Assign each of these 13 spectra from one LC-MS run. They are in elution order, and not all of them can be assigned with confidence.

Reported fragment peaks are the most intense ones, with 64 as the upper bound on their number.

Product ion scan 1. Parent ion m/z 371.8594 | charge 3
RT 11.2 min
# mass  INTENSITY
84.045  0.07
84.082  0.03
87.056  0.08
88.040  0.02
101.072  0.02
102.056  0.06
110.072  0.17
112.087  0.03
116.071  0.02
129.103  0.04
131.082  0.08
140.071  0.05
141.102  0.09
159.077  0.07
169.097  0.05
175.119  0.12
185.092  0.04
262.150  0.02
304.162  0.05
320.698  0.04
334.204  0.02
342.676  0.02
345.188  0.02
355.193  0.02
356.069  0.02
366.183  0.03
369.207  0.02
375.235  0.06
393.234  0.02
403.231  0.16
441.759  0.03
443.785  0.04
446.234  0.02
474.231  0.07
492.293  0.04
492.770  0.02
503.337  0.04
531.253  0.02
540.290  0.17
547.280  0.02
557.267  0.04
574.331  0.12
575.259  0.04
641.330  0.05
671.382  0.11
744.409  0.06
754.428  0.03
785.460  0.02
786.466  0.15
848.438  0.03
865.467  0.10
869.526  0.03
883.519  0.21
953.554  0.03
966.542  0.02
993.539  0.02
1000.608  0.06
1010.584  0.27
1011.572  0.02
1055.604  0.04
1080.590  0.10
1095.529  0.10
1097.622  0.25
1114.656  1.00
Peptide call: ETENHKSLR 90%
Chemical formula: C45H76N16O17; Matched intensity: 18%; Backbone bonds with an ion: 6 of 8; Source protein: Nestin (NES, P48681)
Annotation:
* 175.119 = y1
* 375.235 = y3
* 503.337 = y4
* 320.698 = y5 2+
* 754.428 = y6
* 492.770 = y8 2+
* 369.207 = y6-NH3 2+
* 865.467 = y7-H2O
* 102.056 = a1
* 366.183 = prec-NH3 3+
* 84.045 = imm E-H2O
* 84.082 = imm K-NH3
* 87.056 = imm N
* 110.072 = imm H
* 112.087 = imm R-NH3

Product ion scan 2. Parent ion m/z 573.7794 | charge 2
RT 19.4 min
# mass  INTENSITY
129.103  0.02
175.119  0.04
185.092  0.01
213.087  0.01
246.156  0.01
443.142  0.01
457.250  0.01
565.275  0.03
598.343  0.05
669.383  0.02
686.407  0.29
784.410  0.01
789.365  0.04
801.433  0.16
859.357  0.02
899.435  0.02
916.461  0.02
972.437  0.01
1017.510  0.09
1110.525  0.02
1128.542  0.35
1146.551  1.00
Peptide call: ETDDAGNRLR 99%
Chemical formula: C44H75N17O19; Matched intensity: 78%; Backbone bonds with an ion: 6 of 9; Source protein: Mediator of RNA polymerase II transcription subunit 31 (MED31, Q9Y3C7)
Annotation:
* 175.119 = y1
* 686.407 = y6
* 801.433 = y7
* 916.461 = y8
* 1017.510 = y9
* 859.357 = b8
* 972.437 = b9
* 598.343 = y5-NH3
* 669.383 = y6-NH3
* 784.410 = y7-NH3
* 899.435 = y8-NH3
* 213.087 = b2-H2O
* 443.142 = b4-H2O
* 1146.551 = prec

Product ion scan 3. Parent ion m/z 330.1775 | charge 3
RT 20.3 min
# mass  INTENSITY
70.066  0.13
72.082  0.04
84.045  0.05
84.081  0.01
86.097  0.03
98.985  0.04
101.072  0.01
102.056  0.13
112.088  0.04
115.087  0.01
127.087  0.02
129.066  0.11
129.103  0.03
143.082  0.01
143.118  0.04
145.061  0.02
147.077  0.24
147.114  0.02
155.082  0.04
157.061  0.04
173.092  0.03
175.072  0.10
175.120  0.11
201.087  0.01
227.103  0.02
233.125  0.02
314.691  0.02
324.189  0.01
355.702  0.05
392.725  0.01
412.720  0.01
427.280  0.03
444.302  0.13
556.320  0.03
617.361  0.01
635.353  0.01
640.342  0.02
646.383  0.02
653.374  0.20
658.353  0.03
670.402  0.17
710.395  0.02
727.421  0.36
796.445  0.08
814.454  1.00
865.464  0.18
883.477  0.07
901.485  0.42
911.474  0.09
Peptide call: SSSGPELRR 99%
Chemical formula: C39H69N15O15; Matched intensity: 81%; Backbone bonds with an ion: 6 of 8; Source protein: FH1/FH2 domain-containing protein 1 (FHOD1, Q9Y613)
Annotation:
* 175.120 = y1
* 444.302 = y3
* 670.402 = y5
* 727.421 = y6
* 814.454 = y7
* 901.485 = y8
* 175.072 = b2
* 427.280 = y3-NH3
* 556.320 = y4-NH3
* 653.374 = y5-NH3
* 710.395 = y6-NH3
* 355.702 = y6-NH3 2+
* 796.445 = y7-H2O
* 883.477 = y8-H2O
* 157.061 = b2-H2O
* 147.077 = a2
* 127.087 = GP-CO internal
* 145.061 = SG internal
* 155.082 = GP internal
* 227.103 = PE internal
* 70.066 = imm P
* 84.045 = imm E-H2O
* 86.097 = imm L/I
* 102.056 = imm E
* 112.088 = imm R-NH3

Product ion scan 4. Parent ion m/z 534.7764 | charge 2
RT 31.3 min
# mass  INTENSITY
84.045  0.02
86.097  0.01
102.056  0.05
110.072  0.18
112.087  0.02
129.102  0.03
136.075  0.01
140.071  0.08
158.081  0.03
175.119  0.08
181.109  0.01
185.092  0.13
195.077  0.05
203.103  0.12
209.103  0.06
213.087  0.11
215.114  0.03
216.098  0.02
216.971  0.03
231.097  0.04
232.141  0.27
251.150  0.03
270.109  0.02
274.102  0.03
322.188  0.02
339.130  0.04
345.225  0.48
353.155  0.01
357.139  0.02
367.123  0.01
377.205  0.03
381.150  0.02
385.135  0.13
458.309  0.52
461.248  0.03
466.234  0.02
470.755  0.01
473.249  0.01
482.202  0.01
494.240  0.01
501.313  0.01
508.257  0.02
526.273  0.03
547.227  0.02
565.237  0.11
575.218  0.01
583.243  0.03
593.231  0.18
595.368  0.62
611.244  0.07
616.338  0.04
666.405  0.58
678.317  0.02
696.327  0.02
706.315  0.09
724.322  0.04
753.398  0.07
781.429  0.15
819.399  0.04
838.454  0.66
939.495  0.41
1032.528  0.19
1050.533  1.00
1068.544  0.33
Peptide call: ETGDAHIIGR 99%
Chemical formula: C44H73N15O16; Matched intensity: 73%; Backbone bonds with an ion: 9 of 9; Source protein: Repressor of RNA polymerase III transcription MAF1 homolog (MAF1, Q9H063)
Annotation:
* 175.119 = y1
* 232.141 = y2
* 345.225 = y3
* 458.309 = y4
* 595.368 = y5
* 666.405 = y6
* 781.429 = y7
* 838.454 = y8
* 939.495 = y9
* 231.097 = b2
* 611.244 = b6
* 724.322 = b7
* 215.114 = y2-NH3
* 461.248 = y9-H2O 2+
* 213.087 = b2-H2O
* 270.109 = b3-H2O
* 385.135 = b4-H2O
* 593.231 = b6-H2O
* 706.315 = b7-H2O
* 819.399 = b8-H2O
* 102.056 = a1
* 203.103 = a2
* 583.243 = a6
* 696.327 = a7
* 1068.544 = prec
* 181.109 = AH-CO internal
* 209.103 = AH internal
* 251.150 = HI internal
* 274.102 = TGD internal
* 322.188 = AHI internal
* 381.150 = GDAH internal
* 84.045 = imm E-H2O
* 86.097 = imm L/I
* 110.072 = imm H
* 112.087 = imm R-NH3

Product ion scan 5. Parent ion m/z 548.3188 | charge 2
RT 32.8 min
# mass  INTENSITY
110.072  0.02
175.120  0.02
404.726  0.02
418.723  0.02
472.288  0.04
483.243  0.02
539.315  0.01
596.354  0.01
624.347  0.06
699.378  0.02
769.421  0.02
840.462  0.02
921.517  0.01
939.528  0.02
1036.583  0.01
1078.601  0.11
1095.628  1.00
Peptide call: RVAPAEPLSR 90%
Chemical formula: C47H82N16O14; Matched intensity: 84%; Backbone bonds with an ion: 5 of 9; Source protein: Microtubule cross-linking factor 1 (MTCL1, Q9Y4B5)
Annotation:
* 175.120 = y1
* 472.288 = y4
* 769.421 = y7
* 840.462 = y8
* 939.528 = y9
* 624.347 = b6
* 921.517 = b9
* 596.354 = a6
* 539.315 = prec-H2O 2+
* 1095.628 = prec

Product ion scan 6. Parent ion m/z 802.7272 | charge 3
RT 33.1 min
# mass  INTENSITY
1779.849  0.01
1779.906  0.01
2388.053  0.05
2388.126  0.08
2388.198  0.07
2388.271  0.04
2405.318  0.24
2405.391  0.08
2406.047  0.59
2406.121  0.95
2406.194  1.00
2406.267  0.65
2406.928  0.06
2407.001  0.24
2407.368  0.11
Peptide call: GPGTASRPSSSRSYVTTSTRTYS 60%
Annotation:
* 1779.849 = b18

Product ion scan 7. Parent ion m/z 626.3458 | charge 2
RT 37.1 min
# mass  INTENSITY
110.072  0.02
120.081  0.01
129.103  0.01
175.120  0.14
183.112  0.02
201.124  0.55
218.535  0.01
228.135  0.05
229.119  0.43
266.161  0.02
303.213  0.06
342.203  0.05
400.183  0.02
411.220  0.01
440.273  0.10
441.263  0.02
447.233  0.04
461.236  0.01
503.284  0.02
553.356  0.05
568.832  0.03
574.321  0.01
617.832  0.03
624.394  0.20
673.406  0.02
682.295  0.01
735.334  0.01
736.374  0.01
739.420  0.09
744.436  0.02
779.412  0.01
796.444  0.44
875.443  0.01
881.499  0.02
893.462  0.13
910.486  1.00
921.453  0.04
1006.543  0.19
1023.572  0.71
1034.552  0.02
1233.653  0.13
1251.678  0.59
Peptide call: DIINGDAIHKR 99%
Chemical formula: C53H90N18O17; Matched intensity: 92%; Backbone bonds with an ion: 10 of 10; Source protein: Protein SCAI (SCAI, Q8N9R8)
Annotation:
* 175.120 = y1
* 303.213 = y2
* 440.273 = y3
* 553.356 = y4
* 624.394 = y5
* 739.420 = y6
* 796.444 = y7
* 910.486 = y8
* 1023.572 = y9
* 568.832 = y10 2+
* 229.119 = b2
* 342.203 = b3
* 779.412 = y7-NH3
* 893.462 = y8-NH3
* 447.233 = y8-NH3 2+
* 1006.543 = y9-NH3
* 503.284 = y9-H2O 2+
* 201.124 = a2
* 617.832 = prec-NH3 2+
* 1251.678 = prec
* 228.135 = IN internal
* 266.161 = HK internal
* 400.183 = INGD internal
* 110.072 = imm H

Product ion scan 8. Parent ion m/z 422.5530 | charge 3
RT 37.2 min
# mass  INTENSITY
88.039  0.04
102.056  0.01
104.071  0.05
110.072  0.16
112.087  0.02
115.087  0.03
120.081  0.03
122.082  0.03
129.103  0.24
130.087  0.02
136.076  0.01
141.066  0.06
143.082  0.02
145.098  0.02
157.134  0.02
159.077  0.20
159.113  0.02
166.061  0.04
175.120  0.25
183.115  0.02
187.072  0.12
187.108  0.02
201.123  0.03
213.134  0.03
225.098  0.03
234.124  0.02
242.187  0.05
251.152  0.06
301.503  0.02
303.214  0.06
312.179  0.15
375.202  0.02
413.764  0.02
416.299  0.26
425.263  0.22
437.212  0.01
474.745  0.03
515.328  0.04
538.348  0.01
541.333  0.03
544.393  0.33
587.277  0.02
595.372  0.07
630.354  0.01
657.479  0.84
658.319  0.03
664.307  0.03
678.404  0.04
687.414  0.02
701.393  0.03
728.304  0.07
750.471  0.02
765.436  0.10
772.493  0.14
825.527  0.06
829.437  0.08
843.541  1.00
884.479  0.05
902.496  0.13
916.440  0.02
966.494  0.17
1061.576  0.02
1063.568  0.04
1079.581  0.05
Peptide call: DAIHSM[Oxidation]GLIHR 99%
Chemical formula: C53H88N18O16S; Matched intensity: 34%; Backbone bonds with an ion: 8 of 10; Source protein: Rho-associated protein kinase 2 (ROCK2, O75116)
Annotation:
* 175.120 = y1
* 312.179 = y2
* 425.263 = y3
* 213.134 = y3 2+
* 538.348 = y4
* 595.372 = y5
* 829.437 = y7
* 966.494 = y8
* 1079.581 = y9
* 187.072 = b2
* 437.212 = b4
* 728.304 = b7
* 678.404 = y6-CH4SO
* 765.436 = y7-CH4SO
* 902.496 = y8-CH4SO
* 474.745 = y8-H2O 2+
* 1061.576 = y9-H2O
* 664.307 = b7-CH4SO
* 88.039 = a1
* 159.077 = a2
* 110.072 = imm H
* 112.087 = imm R-NH3

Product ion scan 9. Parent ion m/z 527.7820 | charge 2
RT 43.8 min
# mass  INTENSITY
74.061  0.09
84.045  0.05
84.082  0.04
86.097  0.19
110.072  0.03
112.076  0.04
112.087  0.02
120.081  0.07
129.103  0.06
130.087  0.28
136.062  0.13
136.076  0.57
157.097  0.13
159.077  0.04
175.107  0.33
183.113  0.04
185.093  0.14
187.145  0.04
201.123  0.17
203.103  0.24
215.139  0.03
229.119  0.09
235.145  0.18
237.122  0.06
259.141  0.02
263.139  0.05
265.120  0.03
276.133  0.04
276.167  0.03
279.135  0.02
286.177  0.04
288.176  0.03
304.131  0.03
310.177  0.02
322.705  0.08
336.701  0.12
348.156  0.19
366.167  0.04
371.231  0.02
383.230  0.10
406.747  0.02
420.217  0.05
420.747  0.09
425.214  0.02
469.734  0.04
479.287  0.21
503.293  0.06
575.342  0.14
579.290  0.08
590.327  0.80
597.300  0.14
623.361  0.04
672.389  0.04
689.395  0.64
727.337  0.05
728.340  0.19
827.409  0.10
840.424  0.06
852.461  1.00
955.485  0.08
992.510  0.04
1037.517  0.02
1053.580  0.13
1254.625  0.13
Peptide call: TTYVSNLTR 99%
Chemical formula: C45H75N13O16; Matched intensity: 59%; Backbone bonds with an ion: 5 of 8; Source protein: GPN-loop GTPase 1 (GPN1, Q9HCN4)
Annotation:
* 276.167 = y2
* 503.293 = y4
* 590.327 = y5
* 689.395 = y6
* 852.461 = y7
* 203.103 = b2
* 366.167 = b3
* 259.141 = y2-NH3
* 185.093 = b2-H2O
* 348.156 = b3-H2O
* 74.061 = a1
* 175.107 = a2
* 187.145 = LT-CO internal
* 215.139 = LT internal
* 235.145 = YV-CO internal
* 237.122 = TY-CO internal
* 263.139 = YV internal
* 265.120 = TY internal
* 86.097 = imm L/I
* 112.087 = imm R-NH3
* 136.076 = imm Y

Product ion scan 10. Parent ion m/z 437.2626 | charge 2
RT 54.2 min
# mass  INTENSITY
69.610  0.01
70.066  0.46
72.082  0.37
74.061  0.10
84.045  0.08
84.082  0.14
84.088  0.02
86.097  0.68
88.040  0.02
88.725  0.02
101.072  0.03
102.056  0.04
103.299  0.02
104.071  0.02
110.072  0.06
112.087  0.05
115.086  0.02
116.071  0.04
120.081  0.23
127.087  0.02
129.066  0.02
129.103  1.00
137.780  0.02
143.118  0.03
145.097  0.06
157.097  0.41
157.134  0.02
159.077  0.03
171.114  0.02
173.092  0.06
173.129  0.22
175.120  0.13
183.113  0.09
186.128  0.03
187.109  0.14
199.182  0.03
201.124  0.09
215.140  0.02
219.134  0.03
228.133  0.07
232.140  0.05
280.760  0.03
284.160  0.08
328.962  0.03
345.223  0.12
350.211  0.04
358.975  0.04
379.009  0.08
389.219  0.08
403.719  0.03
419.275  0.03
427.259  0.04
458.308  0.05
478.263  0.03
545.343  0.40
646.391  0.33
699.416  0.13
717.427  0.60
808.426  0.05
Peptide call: GVATSILGR 99%
Chemical formula: C37H68N12O12; Matched intensity: 71%; Backbone bonds with an ion: 7 of 8; Source protein: Probable E3 ubiquitin-protein ligase HERC1 (HERC1, Q15751)
Annotation:
* 175.120 = y1
* 232.140 = y2
* 345.223 = y3
* 458.308 = y4
* 545.343 = y5
* 646.391 = y6
* 717.427 = y7
* 157.097 = b2
* 228.133 = b3
* 699.416 = b8
* 350.211 = y7-H2O 2+
* 129.103 = a2
* 143.118 = VA-CO internal
* 145.097 = AT-CO internal
* 171.114 = VA internal
* 173.092 = AT internal
* 173.129 = SI-CO internal
* 183.113 = SI-H2O internal
* 201.124 = SI internal
* 72.082 = imm V
* 74.061 = imm T
* 86.097 = imm L/I
* 112.087 = imm R-NH3

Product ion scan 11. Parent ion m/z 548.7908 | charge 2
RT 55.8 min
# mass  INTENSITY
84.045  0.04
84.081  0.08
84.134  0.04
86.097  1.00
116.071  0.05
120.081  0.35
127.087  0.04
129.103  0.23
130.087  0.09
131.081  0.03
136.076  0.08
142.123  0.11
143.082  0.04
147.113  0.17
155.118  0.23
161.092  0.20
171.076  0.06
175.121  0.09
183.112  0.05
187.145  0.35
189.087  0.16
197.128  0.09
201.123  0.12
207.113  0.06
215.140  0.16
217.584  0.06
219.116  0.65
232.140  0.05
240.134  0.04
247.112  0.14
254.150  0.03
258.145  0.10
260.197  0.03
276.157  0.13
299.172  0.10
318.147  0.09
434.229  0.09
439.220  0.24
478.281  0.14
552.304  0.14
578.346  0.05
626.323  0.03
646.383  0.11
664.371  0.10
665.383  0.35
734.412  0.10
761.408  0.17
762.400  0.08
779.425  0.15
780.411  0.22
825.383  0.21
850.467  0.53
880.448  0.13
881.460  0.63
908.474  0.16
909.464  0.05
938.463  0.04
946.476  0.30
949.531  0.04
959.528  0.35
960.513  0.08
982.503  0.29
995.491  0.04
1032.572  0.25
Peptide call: M[Oxidation]VANLLYEK 99%
Chemical formula: C49H81N11O15S; Matched intensity: 45%; Backbone bonds with an ion: 8 of 8; Source protein: Proteasome subunit beta type-3 (PSMB3, P49720)
Annotation:
* 147.113 = y1
* 276.157 = y2
* 439.220 = y3
* 552.304 = y4
* 665.383 = y5
* 779.425 = y6
* 850.467 = y7
* 949.531 = y8
* 247.112 = b2
* 318.147 = b3
* 129.103 = y1-H2O
* 130.087 = y1-NH3
* 258.145 = y2-H2O
* 761.408 = y6-H2O
* 762.400 = y6-NH3
* 183.112 = b2-CH4SO
* 254.150 = b3-CH4SO
* 219.116 = a2
* 299.172 = ANL internal
* 84.045 = imm E-H2O
* 84.081 = imm K-NH3
* 86.097 = imm L/I
* 136.076 = imm Y

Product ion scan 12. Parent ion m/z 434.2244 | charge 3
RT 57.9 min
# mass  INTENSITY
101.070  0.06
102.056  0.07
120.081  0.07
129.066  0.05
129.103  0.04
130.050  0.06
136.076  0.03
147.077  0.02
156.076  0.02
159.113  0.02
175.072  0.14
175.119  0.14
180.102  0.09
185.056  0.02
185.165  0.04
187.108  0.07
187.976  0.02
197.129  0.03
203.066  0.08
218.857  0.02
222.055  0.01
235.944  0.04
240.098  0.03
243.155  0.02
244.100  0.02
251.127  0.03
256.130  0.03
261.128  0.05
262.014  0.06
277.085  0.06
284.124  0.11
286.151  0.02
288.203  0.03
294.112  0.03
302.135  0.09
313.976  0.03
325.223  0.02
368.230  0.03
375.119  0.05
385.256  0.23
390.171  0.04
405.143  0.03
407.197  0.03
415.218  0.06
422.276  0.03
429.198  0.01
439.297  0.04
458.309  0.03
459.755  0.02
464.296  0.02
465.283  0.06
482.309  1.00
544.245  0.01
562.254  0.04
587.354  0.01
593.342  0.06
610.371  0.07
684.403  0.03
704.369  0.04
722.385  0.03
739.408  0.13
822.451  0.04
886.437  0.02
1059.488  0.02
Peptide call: DSVLM[Oxidation]EQPPLR 99%
Chemical formula: C55H93N15O19S; Matched intensity: 71%; Backbone bonds with an ion: 9 of 10; Source protein: Cytoplasmic dynein 1 heavy chain 1 (DYNC1H1, Q14204)
Annotation:
* 175.119 = y1
* 288.203 = y2
* 385.256 = y3
* 482.309 = y4
* 610.371 = y5
* 739.408 = y6
* 886.437 = y7
* 203.066 = b2
* 302.135 = b3
* 415.218 = b4
* 562.254 = b5
* 368.230 = y3-NH3
* 464.296 = y4-H2O
* 465.283 = y4-NH3
* 593.342 = y5-NH3
* 722.385 = y6-NH3
* 822.451 = y7-CH4SO
* 185.056 = b2-H2O
* 284.124 = b3-H2O
* 544.245 = b5-H2O
* 175.072 = a2
* 159.113 = SV-CO internal
* 187.108 = SV internal
* 261.128 = LM[Oxidation] internal
* 277.085 = M[Oxidation]E internal
* 390.171 = LM[Oxidation]E internal
* 405.143 = M[Oxidation]EQ internal
* 101.070 = imm Q
* 102.056 = imm E

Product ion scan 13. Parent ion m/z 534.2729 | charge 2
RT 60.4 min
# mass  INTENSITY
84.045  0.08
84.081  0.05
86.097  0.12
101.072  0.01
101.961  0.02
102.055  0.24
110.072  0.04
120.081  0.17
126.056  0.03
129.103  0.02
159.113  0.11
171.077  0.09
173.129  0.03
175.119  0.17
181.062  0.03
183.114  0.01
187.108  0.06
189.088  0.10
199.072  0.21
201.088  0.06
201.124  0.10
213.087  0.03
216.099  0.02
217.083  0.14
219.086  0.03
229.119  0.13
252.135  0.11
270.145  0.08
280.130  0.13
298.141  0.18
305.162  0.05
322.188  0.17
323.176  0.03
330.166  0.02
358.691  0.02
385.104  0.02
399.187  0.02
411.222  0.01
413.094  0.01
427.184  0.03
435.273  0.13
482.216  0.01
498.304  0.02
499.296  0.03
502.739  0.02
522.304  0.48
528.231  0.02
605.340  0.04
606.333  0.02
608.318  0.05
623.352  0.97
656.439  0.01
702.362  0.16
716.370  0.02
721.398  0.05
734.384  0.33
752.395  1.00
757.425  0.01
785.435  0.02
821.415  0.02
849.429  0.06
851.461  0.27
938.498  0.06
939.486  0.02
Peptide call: ESVETSLFR 99%
Chemical formula: C46H74N12O17; Matched intensity: 80%; Backbone bonds with an ion: 8 of 8; Source protein: Signal-induced proliferation-associated 1-like protein 2 (SIPA1L2, Q9P2F8)
Annotation:
* 175.119 = y1
* 322.188 = y2
* 435.273 = y3
* 522.304 = y4
* 623.352 = y5
* 752.395 = y6
* 851.461 = y7
* 938.498 = y8
* 217.083 = b2
* 305.162 = y2-NH3
* 605.340 = y5-H2O
* 734.384 = y6-H2O
* 199.072 = b2-H2O
* 298.141 = b3-H2O
* 427.184 = b4-H2O
* 528.231 = b5-H2O
* 102.055 = a1
* 189.088 = a2
* 159.113 = SV-CO internal
* 173.129 = SL-CO internal
* 183.114 = SL-H2O internal
* 187.108 = SV internal
* 201.124 = SL internal
* 229.119 = VE internal
* 330.166 = VET internal
* 84.045 = imm E-H2O
* 86.097 = imm L/I
* 120.081 = imm F

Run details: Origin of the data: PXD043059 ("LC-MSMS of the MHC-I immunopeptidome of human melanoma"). The sample was prepared from Homo sapiens. Sample details: extract: MHC class I immunoprecipitated peptides. No protease was used to prepare these peptides. Data were collected on orbitrap.